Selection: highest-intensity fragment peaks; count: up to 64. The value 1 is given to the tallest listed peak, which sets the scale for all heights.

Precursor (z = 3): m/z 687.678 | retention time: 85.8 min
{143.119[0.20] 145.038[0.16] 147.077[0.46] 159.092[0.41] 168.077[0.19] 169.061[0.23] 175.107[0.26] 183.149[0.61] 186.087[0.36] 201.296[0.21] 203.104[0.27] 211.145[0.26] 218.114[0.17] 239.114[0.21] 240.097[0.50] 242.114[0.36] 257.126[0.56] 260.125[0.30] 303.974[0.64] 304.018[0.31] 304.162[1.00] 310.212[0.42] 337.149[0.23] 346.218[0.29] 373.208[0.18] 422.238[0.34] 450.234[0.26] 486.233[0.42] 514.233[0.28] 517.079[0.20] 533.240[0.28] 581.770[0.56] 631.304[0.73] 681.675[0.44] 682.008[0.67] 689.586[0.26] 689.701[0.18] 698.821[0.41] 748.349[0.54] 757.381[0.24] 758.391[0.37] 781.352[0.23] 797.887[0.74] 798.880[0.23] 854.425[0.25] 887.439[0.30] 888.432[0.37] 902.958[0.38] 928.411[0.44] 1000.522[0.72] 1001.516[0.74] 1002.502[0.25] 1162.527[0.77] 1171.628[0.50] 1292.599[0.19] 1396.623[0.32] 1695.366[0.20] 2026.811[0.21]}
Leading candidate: QGAPIVVSFPHFYQADER [99%]
Mods: none | Elemental formula: C95H137N25O27 | Calculated monoisotopic mass: 2060.0116 Da | Backbone bonds with an ion: 11 of 17 | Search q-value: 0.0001 | From protein: Lysosome membrane protein 2a (scarb2a, Q8JGR8) | Position in protein: 339-356 | Precursor neutral mass: 2060.012 Da
Fragment assignments: 168.077 -> b2-H2O, 169.061 -> b2-NH3, 183.149 -> int PI-CO, 186.087 -> b2, 211.145 -> int PI, 239.114 -> b3-H2O, 240.097 -> b3-NH3, 257.126 -> b3, 304.162 -> y2, 310.212 -> int PIV, 337.149 -> b4-NH3, 450.234 -> b5-NH3, 533.240 -> y8++, 581.770 -> y9++, 681.675 -> parent-H2O+++, 682.008 -> parent-NH3+++, 698.821 -> y11++, 748.349 -> y12++, 781.352 -> y6, 797.887 -> y13++, 854.425 -> y14++, 902.958 -> y15++, 928.411 -> y7, 1162.527 -> y9, 1396.623 -> y11

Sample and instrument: The sample under study is from Danio rerio. Recorded for this sample: material: photoreceptor outer segments (retina); genotype: bbs1 knockout; time: adult, 5 months; extract: sucrose gradient enriched outer segments. Digestion of the proteins employed trypsin. Instrument: Q Exactive HF, HCD.